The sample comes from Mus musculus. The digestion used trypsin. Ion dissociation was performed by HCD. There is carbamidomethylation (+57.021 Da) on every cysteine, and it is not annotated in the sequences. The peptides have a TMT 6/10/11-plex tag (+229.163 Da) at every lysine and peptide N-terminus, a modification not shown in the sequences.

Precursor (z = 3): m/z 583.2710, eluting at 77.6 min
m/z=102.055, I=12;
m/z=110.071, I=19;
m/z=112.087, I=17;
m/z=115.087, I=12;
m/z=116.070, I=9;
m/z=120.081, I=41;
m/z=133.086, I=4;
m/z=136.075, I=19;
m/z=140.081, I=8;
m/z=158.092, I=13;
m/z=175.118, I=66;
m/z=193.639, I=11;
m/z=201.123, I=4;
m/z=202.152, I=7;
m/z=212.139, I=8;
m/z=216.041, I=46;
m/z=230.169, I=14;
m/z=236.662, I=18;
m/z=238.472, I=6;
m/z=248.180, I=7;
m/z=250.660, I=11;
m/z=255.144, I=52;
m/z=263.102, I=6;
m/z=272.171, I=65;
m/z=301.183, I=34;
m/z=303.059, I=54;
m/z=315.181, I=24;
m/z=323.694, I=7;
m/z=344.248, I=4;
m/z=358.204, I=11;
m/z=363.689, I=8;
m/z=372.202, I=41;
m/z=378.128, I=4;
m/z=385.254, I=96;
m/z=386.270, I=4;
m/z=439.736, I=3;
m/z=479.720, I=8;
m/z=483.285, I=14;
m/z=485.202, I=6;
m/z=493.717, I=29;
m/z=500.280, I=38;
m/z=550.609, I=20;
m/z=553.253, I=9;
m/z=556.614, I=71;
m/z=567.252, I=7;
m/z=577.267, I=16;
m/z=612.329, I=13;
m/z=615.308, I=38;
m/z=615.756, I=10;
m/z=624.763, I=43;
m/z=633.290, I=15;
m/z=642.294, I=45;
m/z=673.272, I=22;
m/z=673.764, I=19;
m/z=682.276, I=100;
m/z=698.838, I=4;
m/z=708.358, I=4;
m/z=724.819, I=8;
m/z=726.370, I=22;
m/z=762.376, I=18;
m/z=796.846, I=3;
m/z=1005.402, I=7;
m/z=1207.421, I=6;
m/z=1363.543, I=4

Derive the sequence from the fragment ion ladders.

Since the precursor at m/z 583.2710 has charge 3+, its neutral mass is 1746.791 Da.

y ladder (C-terminus first), start = water + proton (19.018):
y1 175.118: +156.100 = R
y2 272.171: +97.053 = P
y3 385.254: +113.083 = L/I
y4 500.280: +115.026 = D
y5 615.308: +115.028 = D
y6 762.376: +147.068 = F
y7 1005.402: +243.026 = Y(+79.97)
Taking the last y ion from MH+ leaves 742.40 = a gap that this step does not resolve

For the b series, read from the N-terminus and start from a proton (1.007):
b1 386.270: +385.263 = R with the terminal +229.16
b? 1363.543: +977.273 = a gap that this step does not resolve
How far from the last b ion to MH+ minus water? 366.24 = a gap that this step does not resolve

The complement of y 1005.402 lies 357.13 from b 386.270: a gap that this step does not resolve

Sequence with mass gaps: R(357.13 Da)Y(+79.97)FDDLPR. Leu and Ile weigh the same, so both are written L.

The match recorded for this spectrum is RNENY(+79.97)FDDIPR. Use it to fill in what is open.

357.13 Da is NEN, whose residues add up to 357.128.
The peptide's calculated mass is 1746.793 Da.

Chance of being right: 99%
Peak identities:
b8++	682.276
y3	385.254
y1	175.118
y2	272.171
y2-NH3	255.144
imm Y(ph)	216.041
b7++	624.763
imm F	120.081
b4++	372.202
y4	500.280
y5	615.308
b5++	493.717
b3++	315.181
b8-H2O++	673.272
b4-NH3	726.370
precursor-H3PO4+++	550.609
b8-NH3++	673.764
imm Y	136.075
y6	762.376
imm R-NH3	112.087
precursor-H2O+++	577.267
b2-NH3	483.285
intact tag	230.169
y1-NH3	158.092
b3-NH3	612.329
imm E	102.055
b2++	250.660
b1++	193.639
b7-H2O++	615.756
b4-NH3++	363.689
b6++	567.252
y7	1005.402
int(FD)	263.102
b5-NH3++	485.202
b1	386.270
int(FDD)	378.128
b8	1363.543